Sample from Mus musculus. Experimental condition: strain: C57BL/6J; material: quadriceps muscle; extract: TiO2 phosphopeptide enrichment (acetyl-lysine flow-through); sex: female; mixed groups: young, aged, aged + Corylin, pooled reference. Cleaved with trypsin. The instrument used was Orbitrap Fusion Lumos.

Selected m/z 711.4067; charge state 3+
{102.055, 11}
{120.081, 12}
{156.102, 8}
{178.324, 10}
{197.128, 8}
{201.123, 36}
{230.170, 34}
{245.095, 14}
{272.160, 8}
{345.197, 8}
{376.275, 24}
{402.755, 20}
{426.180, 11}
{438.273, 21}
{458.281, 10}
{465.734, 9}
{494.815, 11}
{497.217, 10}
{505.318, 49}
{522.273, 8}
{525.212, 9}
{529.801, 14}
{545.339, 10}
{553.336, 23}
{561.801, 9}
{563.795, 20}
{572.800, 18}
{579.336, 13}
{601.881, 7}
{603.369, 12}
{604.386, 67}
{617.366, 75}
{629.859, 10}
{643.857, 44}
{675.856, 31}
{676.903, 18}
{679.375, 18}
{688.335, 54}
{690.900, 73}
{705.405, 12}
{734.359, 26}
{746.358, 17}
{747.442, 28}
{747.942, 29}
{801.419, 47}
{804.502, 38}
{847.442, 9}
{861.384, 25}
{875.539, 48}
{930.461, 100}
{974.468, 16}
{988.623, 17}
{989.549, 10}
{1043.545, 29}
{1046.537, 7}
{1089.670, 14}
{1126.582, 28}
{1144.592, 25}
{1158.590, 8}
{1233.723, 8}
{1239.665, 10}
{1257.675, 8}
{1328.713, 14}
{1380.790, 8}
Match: [TMT6plex]-DIDDLELTLAK[Lactyl]VEK[TMT6plex] 0.75 / anything else 0.25
Observed mass: 2131.198 Da
Fragment annotation: 102.055 -> imm(E), 230.170 -> cleaved tag, 272.160 -> int. AK[Lactyl], 345.197 -> b1, 376.275 -> y1, 402.755 -> y4^2, 438.273 -> y5^2, 458.281 -> b2, 494.815 -> y6^2, 505.318 -> y2, 545.339 -> y7^2, 601.881 -> y8^2, 604.386 -> y3, 688.335 -> b4, 705.405 -> p-H2O^3, 801.419 -> b5, 804.502 -> y4, 875.539 -> y5, 930.461 -> b6, 988.623 -> y6, 1043.545 -> b7, 1089.670 -> y7, 1126.582 -> b8-H2O, 1144.592 -> b8, 1239.665 -> b9-H2O, 1257.675 -> b9, 1328.713 -> b10